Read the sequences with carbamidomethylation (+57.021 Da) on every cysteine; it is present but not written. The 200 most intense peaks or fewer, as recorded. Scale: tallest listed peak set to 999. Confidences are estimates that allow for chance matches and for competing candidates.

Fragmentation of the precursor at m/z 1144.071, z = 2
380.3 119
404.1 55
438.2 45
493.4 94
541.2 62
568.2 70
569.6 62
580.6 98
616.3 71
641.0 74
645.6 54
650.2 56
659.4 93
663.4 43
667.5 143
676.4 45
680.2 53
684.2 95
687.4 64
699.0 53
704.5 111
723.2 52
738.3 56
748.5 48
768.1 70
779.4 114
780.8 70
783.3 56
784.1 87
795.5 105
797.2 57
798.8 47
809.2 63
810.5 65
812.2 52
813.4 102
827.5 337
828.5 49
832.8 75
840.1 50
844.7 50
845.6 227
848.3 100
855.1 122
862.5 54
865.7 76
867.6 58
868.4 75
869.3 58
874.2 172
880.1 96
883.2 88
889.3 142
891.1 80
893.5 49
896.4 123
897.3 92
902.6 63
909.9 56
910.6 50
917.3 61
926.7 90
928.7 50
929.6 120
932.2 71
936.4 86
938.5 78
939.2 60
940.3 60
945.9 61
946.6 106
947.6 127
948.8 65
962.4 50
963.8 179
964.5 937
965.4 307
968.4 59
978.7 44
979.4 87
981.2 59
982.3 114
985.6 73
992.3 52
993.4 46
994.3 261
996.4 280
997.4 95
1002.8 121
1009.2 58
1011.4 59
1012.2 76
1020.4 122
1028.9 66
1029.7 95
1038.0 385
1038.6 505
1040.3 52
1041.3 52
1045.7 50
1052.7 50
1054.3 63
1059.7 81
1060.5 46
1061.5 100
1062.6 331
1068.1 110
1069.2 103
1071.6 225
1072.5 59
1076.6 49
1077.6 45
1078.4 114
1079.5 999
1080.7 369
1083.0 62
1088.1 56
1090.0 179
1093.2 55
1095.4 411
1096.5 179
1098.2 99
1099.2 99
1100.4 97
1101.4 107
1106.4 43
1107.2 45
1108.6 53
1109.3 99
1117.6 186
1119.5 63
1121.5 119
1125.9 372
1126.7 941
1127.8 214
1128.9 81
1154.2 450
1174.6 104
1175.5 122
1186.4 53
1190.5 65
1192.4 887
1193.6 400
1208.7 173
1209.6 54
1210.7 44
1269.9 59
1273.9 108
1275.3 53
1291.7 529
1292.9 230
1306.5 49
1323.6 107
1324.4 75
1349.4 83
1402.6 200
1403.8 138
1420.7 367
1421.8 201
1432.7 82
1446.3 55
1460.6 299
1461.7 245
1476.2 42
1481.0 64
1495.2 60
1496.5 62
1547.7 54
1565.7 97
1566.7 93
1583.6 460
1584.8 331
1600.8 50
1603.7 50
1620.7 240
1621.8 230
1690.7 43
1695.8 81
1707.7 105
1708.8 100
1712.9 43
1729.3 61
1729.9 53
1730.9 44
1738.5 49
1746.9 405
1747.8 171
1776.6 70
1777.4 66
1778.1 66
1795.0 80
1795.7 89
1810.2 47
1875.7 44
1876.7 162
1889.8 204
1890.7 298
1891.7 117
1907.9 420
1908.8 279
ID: LVAQEYYEVLDHCSSILNK[Label:13C(6)]
Confidence: confident, 99%
Formula: C95[13C]6H157N25O33S
Monoisotopic mass: 2286.1298 Da
Bond coverage: 13 of 18
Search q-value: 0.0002
From protein: AH receptor-interacting protein (Aip, O08915)
Position in protein: 242-260
Organism: Mus musculus
Residues whose order the peaks leave open: L1-V2, A3-E5, L17-K19
Ion assignments:
380.3  y3
493.4  y4
541.2  b5
580.6  y5
667.5  y6
676.4  a6
687.4  b6-NH3
704.5  b6
827.5  y7
828.5  y7+i
874.2  y14(2+)
964.5  y8
965.4  y8+i
968.4  a8
979.4  b8-NH3
996.4  b8
997.4  b8+i
1038.0  y17(2+)
1061.5  y9-H2O
1078.4  b9-NH3 or y18-H2O(2+)
1079.5  y9
1080.7  y9+i
1095.4  b9
1096.5  b9+i
1174.6  y10-H2O
1190.5  b10-H2O
1192.4  y10
1193.6  y10+i
1208.7  b10
1209.6  b10+i
1291.7  y11
1292.9  y11+i
1306.5  b11-NH3
1323.6  b11
1402.6  y12-H2O
1403.8  y12-H2O+i
1420.7  y12
1421.8  y12+i
1460.6  b12
1461.7  b12+i
1565.7  y13-H2O
1566.7  y13-H2O+i
1583.6  y13
1584.8  y13+i
1603.7  b13-NH3
1620.7  b13
1621.8  b13+i
1690.7  b14-NH3
1707.7  b14
1708.8  b14+i
1729.9  y14-NH3
1730.9  y14-NH3+i
1746.9  y14
1747.8  y14+i
1889.8  b16-H2O
1890.7  b16-NH3
1891.7  b16-NH3+i
1907.9  b16
1908.8  b16+i

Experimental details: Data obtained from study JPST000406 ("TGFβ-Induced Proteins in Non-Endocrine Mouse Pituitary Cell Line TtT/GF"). The sample is from Mus musculus. Experimental condition: strain: TtT/GF; material: cultured cells; silac mix: vehicle (light) and SB431542 TGFβ receptor I inhibitor (heavy); fraction: fraction 5. Proteins were subjected to digestion with trypsin. Analysis was carried out on LTQ Orbitrap. Fragment m/z values are accurate only to about 0.5.